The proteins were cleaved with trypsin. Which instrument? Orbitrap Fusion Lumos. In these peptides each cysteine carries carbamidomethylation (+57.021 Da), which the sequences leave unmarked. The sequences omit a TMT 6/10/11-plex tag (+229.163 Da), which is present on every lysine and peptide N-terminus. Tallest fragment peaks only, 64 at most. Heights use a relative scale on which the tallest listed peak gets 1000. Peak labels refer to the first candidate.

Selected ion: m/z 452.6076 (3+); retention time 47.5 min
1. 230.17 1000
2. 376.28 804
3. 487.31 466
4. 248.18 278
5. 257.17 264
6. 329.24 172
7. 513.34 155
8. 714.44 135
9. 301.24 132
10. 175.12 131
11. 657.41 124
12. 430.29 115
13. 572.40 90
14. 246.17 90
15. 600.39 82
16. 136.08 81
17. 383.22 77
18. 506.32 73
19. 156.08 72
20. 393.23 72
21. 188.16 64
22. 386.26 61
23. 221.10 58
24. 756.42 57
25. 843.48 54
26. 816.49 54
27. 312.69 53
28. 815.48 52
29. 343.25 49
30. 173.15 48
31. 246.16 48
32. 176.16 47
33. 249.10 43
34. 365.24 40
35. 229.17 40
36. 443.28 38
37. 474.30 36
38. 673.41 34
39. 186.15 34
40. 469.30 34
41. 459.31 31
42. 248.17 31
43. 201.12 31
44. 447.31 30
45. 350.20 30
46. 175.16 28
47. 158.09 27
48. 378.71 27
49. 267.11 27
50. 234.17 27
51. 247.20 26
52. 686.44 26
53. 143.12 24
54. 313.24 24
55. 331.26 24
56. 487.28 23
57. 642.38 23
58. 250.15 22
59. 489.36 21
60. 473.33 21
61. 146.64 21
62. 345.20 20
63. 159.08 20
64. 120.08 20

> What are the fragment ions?
159.08: internal-TG, 230.17: cleaved tag, 249.10: internal-EH-18, 257.17: y2^2+, 267.11: internal-EH, 301.24: a1, 312.69: y3-18^2+, 329.24: b1, 350.20: y4^2+, 376.28: y1, 378.71: y5^2+, 430.29: b2, 459.31: a3, 469.30: b3-18, 487.31: b3, 513.34: y2, 572.40: a4, 600.39: b4, 642.38: y3, 657.41: b5, 686.44: a6, 714.44: b6, 756.42: y5, 815.48: a7, 816.49: a7 isotope, 843.48: b7

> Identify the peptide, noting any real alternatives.
VTGLGGEHK (99%)

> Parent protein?
Kinase suppressor of Ras 1 (Ksr1, Q61097), residues 168 to 176.

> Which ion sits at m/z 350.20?
Identity of m/z 350.20: y4^2+ - the last 4 residues (GEHK), charge 2+.